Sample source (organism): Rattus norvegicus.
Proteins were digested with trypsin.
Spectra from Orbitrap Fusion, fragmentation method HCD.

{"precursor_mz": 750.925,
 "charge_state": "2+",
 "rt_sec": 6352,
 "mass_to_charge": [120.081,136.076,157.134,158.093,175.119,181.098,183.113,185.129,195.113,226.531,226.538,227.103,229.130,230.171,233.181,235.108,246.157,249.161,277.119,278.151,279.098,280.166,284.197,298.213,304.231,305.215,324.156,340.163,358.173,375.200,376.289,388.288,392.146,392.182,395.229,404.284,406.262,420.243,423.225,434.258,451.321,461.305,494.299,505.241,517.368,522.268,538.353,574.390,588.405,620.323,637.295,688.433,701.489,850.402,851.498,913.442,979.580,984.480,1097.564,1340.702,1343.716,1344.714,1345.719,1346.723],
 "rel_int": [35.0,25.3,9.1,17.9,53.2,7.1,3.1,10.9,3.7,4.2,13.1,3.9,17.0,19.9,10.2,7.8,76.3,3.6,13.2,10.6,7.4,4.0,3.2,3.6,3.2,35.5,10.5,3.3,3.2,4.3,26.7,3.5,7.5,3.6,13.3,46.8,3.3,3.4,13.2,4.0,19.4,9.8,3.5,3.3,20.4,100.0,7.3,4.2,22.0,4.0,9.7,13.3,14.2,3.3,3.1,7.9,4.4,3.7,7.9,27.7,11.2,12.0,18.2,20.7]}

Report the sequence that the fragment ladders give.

Precursor m/z 750.925, charge 2+, neutral mass 1499.835 Da.

y series, read from the C-terminus, starting from water plus a proton (19.018):
y1 175.119: +156.101 = R
y2 246.157: +71.038 = A
y3 375.200: +129.043 = E
y4 522.268: +147.068 = F
y5 637.295: +115.027 = D
y7 913.442: +276.147 = a gap, perhaps L/I + Y
y8 984.480: +71.038 = A
y9 1097.564: +113.084 = L/I
Remainder from the last y ion to MH+: 403.28 = V with the terminal +304.21

Stepping through the b ions from the N-terminus, beginning from a proton (1.007):
b1 404.284: +403.277 = V with the terminal +304.21
b2 517.368: +113.084 = L/I
b3 588.405: +71.037 = A
b4 701.489: +113.084 = L/I
b6 979.580: +278.091 = a gap, perhaps D + Y, or F + M, or M + M(+15.99)

Between the cleavages of b 701.489 and y 637.295, by the precursor mass: 163.07 = Y

(+304.21)-VIALYDFEAR is the matched peptide, and its calculated mass is 1499.831 Da. Note that the steps do not separate L from I.

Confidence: 0.99
Explained peaks: immonium F at 120.081, immonium Y at 136.076, internal IA-28 at 157.134, y1-17 at 158.093, y1 at 175.119, internal IA at 185.129, y2-17 at 229.130, y2 at 246.157, internal FE at 277.119, internal YD at 279.098, internal IAL at 298.213, whole tag at 305.215, y3-17 at 358.173, y3 at 375.200, a1 at 376.289, internal DFE at 392.146, internal LYD at 392.182, b1 at 404.284, y4-17 at 505.241, b2 at 517.368, y4 at 522.268, b3 at 588.405, y5 at 637.295, b4 at 701.489, y7 at 913.442, b6 at 979.580, y8 at 984.480, y9 at 1097.564